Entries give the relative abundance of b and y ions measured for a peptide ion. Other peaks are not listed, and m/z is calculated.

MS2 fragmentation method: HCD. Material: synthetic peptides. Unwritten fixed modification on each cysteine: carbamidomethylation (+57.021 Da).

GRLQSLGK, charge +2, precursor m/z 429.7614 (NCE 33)
147.1128=0.47 y1
204.1343=0.97 y2
214.1299=0.06 b2
228.1399=0.05 b4++
271.6559=0.04 b5++
317.2183=0.16 y3
327.2139=0.06 b3
404.2504=0.15 y4
455.2725=0.27 b4
542.3045=1.00 b5
645.3930=0.09 y6
655.3886=0.57 b6
712.4100=0.65 b7

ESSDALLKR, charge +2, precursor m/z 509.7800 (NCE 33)
175.1190=0.61 y1
217.0819=0.16 b2
265.1947=0.06 y4++
300.7132=0.47 y5++
303.2139=0.50 y2
358.2267=0.18 y6++
401.7427=0.47 y7++
416.2980=1.00 y3
419.1409=0.04 b4
445.2587=0.49 y8++
490.1780=0.04 b5
529.3820=0.79 y4
600.4191=0.77 y5
603.2620=0.02 b6
715.4461=0.44 y6
802.4781=0.63 y7
844.4411=0.01 b8
889.5101=0.17 y8

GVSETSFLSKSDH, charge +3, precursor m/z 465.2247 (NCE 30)
156.0768=0.30 y1
157.0972=0.40 b2
244.1292=0.06 b3
271.1037=0.07 y2
287.1350=0.03 y5++
343.6770=0.06 y6++
358.1357=0.15 y3
417.2112=0.17 y7++
460.7273=0.23 y8++
486.2307=0.13 y4
511.2511=0.72 y9++
573.2627=0.59 y5
575.7724=0.12 y10++
619.2884=1.00 y11++
619.7986=0.67 b12++
686.3468=0.46 y6
833.4152=0.27 y7
920.4472=0.26 y8
1021.4949=0.22 y9